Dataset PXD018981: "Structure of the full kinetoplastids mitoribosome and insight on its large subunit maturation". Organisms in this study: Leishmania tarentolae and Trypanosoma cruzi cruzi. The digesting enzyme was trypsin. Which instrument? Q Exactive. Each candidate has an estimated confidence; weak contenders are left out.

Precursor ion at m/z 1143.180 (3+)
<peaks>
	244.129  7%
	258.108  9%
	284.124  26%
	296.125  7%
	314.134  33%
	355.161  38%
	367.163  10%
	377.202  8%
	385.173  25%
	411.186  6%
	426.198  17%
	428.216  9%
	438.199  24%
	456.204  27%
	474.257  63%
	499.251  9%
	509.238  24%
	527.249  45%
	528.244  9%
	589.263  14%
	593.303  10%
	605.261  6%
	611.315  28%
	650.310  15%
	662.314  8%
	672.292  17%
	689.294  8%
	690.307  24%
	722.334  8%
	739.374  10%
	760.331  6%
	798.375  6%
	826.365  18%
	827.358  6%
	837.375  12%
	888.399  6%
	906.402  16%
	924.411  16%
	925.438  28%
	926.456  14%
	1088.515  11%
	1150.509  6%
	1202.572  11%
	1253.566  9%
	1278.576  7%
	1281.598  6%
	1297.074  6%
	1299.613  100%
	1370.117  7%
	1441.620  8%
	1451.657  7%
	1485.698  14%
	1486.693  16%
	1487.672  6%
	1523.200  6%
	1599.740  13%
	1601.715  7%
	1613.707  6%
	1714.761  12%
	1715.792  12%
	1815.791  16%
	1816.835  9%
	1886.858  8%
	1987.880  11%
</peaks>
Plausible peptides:
* TPDAAAYFSPEQYTATNNWPNYWQHPTEK (99%)
Mods: none; Calculated monoisotopic mass: 3426.5218 Da; Cleavages seen: 22 of 28; Protein's organism: Leishmania tarentolae; Neutral mass: 3426.518 Da; Residues the ladder does not order: T1-D3, P10-E11, T14-A15, T27-K29
What each peak is: 377.202: y_3 +TEK, 474.257: y_4 +P, 611.315: y_5 +H, 739.374: y_6 +Q, 925.438: y_7 +W, 1088.515: y_8 +Y, 1202.572: y_9 +N, 1299.613: y_10 +P, 650.310: y_10^2, 1485.698: y_11 +W, 1599.740: y_12 +N, 1486.693: y_24^2, 314.134: b_3 +TPD, 385.173: b_4 +A, 456.204: b_5 +A, 527.249: b_6 +A, 690.307: b_7 +Y, 837.375: b_8 +F, 924.411: b_9 +S, 1150.509: b_11 +PE, 1278.576: b_12 +Q, 1441.620: b_13 +Y, 1613.707: b_15 +TA, 1714.761: b_16 +T, 593.303: y_5-H2O, 722.334: y_6-NH3, 1281.598: y_10-H2O, 296.125: b_3-H2O, 367.163: b_4-H2O, 438.199: b_5-H2O, 509.238: b_6-H2O, 672.292: b_7-H2O, 906.402: b_9-H2O, 428.216: a_5, 499.251: a_6, 662.314: a_7, 258.108: int(EQ), 284.124: int(PDA), 355.161: int(PEQ), 426.198: int(PDAAA), 589.263: int(PDAAAY), 826.365: int(PNYWQH)